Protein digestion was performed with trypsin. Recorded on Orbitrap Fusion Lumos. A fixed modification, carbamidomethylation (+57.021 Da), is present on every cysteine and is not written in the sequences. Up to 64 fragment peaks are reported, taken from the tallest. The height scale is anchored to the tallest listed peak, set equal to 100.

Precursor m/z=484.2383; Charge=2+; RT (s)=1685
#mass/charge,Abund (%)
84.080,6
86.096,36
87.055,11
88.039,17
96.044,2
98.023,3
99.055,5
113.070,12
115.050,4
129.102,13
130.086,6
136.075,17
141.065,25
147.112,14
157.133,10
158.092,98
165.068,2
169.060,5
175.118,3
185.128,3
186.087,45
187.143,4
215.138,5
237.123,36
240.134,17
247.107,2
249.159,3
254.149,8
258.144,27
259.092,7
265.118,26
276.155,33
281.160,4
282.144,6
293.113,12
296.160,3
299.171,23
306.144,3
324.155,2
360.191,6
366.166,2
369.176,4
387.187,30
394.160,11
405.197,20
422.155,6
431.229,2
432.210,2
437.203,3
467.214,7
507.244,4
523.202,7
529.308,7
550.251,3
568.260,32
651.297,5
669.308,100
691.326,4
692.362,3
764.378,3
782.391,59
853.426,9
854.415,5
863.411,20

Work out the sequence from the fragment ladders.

Precursor m/z 484.2383, charge 2+, neutral mass 966.462 Da.

The y series is read from the C-terminus and starts from water plus a proton (19.018):
y1 147.112: +128.094 = K
y2 276.155: +129.043 = E
y3 405.197: +129.042 = E
y4 568.260: +163.063 = Y
y5 669.308: +101.048 = T
y6 782.391: +113.083 = L/I
y7 853.426: +71.035 = A
Subtracting the last y ion from MH+: 114.04 = N

Stepping through the b ions from the N-terminus, beginning from a proton (1.007):
b2 186.087: +185.080 = a gap that may be A + N, or G + Q (this step gives no order)
b3 299.171: +113.084 = L/I

The peptide matched here is NAITYEEK; its mass is calculated as 966.466 Da. Note that the steps do not separate L from I.

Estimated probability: 0.99
Annotated peaks: 669.308 -> y5; 158.092 -> a2; 782.391 -> y6; 186.087 -> b2; 237.123 -> int(TY-CO); 86.096 -> Imm-L/I; 276.155 -> y2; 568.260 -> y4; 387.187 -> y3-H2O; 258.144 -> y2-H2O; 265.118 -> int(TY); 299.171 -> b3; 405.197 -> y3; 136.075 -> Imm-Y; 147.112 -> y1; 129.102 -> y1-H2O; 293.113 -> int(YE); 394.160 -> int(TYE); 87.055 -> a1; 157.133 -> int(AI-CO); 853.426 -> y7; 259.092 -> int(EE); 523.202 -> int(TYEE); 282.144 -> b3-NH3; 422.155 -> int(YEE); 130.086 -> y1-NH3; 84.080 -> Imm-K-NH3; 215.138 -> int(IT); 169.060 -> b2-NH3; 651.297 -> y5-H2O; 507.244 -> int(ITYE); 281.160 -> b3-H2O; 187.143 -> int(IT-CO); 764.378 -> y6-H2O; 185.128 -> int(AI); 550.251 -> y4-H2O; 247.107 -> int(TY-H2O)